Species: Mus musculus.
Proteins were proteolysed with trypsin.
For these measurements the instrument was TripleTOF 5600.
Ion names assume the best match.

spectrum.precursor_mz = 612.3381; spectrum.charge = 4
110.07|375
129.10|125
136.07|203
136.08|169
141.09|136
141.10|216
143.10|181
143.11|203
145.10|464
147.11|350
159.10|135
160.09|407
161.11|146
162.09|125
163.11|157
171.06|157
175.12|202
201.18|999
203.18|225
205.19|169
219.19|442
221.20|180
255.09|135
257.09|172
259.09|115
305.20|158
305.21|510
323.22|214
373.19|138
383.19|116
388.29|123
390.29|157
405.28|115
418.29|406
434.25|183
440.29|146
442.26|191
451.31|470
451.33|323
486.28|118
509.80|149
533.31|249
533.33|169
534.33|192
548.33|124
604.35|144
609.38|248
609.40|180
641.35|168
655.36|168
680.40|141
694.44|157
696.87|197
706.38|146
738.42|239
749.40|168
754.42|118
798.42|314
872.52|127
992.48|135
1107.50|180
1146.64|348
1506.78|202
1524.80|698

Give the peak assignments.
y1+ +K(+304.21) at 451.31, y3+ +GT at 609.38, y3++ at 305.20, y4+ +E at 738.42, b1+ +(+304.21)-I at 418.29, b2+ +D at 533.33, b6++ at 509.80, b7+ +Q at 1146.64, b8++ +Y at 655.36, b10+ +TN at 1524.80, b11++ +A at 798.42, y10-NH3++ at 706.38, b5-NH3+ at 872.52, b9-H2O++ at 696.87, b10-H2O+ at 1506.78, a1+ at 390.29, tag ion at 305.21

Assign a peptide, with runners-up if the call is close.
1. (+304.21)-IDSRLEQYTNAIEGTK(+304.21): secure

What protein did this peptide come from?
Caldesmon 1 (Cald1, E9QA15), residues 650 to 665.

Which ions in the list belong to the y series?
y1, y3 and y4.

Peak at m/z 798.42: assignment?
m/z 798.42 is labelled b11++, which refers to the first 11 residues (IDSRLEQYTNA), charge 2+.